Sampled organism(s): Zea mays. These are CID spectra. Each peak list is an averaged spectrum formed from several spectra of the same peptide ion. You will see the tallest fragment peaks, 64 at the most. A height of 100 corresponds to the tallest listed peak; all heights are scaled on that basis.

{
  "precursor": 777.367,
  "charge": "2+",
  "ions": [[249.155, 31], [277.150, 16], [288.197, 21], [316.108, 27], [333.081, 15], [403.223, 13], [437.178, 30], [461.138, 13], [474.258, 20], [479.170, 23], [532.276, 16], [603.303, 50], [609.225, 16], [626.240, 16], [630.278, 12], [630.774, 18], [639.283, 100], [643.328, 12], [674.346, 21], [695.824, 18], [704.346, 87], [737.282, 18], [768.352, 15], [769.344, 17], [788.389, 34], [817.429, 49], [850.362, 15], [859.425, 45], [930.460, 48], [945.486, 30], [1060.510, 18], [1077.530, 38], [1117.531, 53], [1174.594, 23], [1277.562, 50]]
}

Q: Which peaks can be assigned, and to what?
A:
y2+ +IR 288.20
y3+ +D 403.22
y4+ +A 474.26
y5+ +E 603.30
y6+ +T 704.35
y7+ +L 817.43
y8+ +Q 945.49
y9+ +D 1060.51
y10+ +G 1117.53
y11+ +C[Carbamidomethyl] 1277.56
y11++ 639.28
y12++ +I 695.82
b2+ +YI 277.15
b3+ +C[Carbamidomethyl] 437.18
b5+ +GD 609.23
b6+ +Q 737.28
b7+ +L 850.36
y11-H2O++ 630.28
y11-NH3++ 630.77
a2+ 249.16
prec-H2O++ 768.35
internal EAD 316.11
internal C[Carbamidomethyl]GD 333.08
internal C[Carbamidomethyl]GDQ 461.14

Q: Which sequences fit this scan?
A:
  YIC[Carbamidomethyl]GDQLTEADIR: confident

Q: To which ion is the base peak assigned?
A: Peak m/z 639.283 -> y11++: the last 11 residues (CGDQLTEADIR), charge 2+.

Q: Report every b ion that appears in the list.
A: b2, b3, b5, b6 and b7.